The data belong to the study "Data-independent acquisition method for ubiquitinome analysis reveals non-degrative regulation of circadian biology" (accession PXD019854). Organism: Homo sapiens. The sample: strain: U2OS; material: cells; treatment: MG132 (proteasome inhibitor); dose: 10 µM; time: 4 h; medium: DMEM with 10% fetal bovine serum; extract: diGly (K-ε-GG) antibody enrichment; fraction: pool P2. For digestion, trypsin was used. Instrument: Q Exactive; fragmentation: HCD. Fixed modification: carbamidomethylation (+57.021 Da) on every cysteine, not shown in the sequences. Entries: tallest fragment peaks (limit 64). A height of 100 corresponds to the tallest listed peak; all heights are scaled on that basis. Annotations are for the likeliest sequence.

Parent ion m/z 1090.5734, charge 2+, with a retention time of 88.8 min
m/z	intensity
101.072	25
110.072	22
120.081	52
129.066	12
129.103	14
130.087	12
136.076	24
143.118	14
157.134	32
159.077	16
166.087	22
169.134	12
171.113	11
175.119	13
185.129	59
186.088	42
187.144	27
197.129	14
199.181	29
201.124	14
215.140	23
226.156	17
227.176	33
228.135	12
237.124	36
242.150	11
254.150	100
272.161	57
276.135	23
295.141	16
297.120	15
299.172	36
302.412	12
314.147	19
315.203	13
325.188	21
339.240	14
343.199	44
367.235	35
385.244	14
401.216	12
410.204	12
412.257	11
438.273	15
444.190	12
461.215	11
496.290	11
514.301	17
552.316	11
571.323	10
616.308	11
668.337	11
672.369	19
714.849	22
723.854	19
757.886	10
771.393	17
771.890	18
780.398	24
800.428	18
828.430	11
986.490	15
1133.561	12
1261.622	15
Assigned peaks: 166.087 [y1]; 237.124 [y2]; 185.129 [b2]; 272.161 [b3]; 514.301 [b4]; 571.323 [b5]; 672.369 [b6]; 800.428 [b8]; 986.490 [b10]; 1133.561 [b11]; 1261.622 [b12]; 723.854 [b14^2]; 780.398 [b15^2]; 254.150 [b3-H2O]; 496.290 [b4-H2O]; 714.849 [b14-H2O^2]; 771.393 [b15-H2O^2]; 771.890 [b15-NH3^2]; 828.430 [b16-NH3^2]; 157.134 [a2]; 129.066 [int. GA]; 143.118 [int. LG-CO]; 159.077 [int. AS]; 171.113 [int. LG]; 186.088 [int. QG]; 187.144 [int. TI-CO]; 197.129 [int. TI-H2O]; 199.181 [int. LL-CO]; 215.140 [int. TI]; 227.176 [int. LL]; 242.150 [int. QL]; 276.135 [int. FQ]; 299.172 [int. GQL]; 314.147 [int. QGQ]; 343.199 [int. GTIA]; 385.244 [int. LLGT]; 401.216 [int. ASK[GG]]; 412.257 [int. GQLL]; 461.215 [int. FQGQ]; 101.072 [immonium Q]; 120.081 [immonium F]
Best hit: LASK[GG]GTGAGEFQGQLLGTIAF
Est. probability: 99%
Mass error: +2.3 ppm
Matched intensity: 74%
Backbone bonds with an ion: 13 of 20
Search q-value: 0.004
Neutral mass: 2179.132 Da
Termini: one end was not made by the enzyme
Residues whose order the peaks leave open: L1-A2, G7-A8, G9-E10, G13-Q14, L16-I19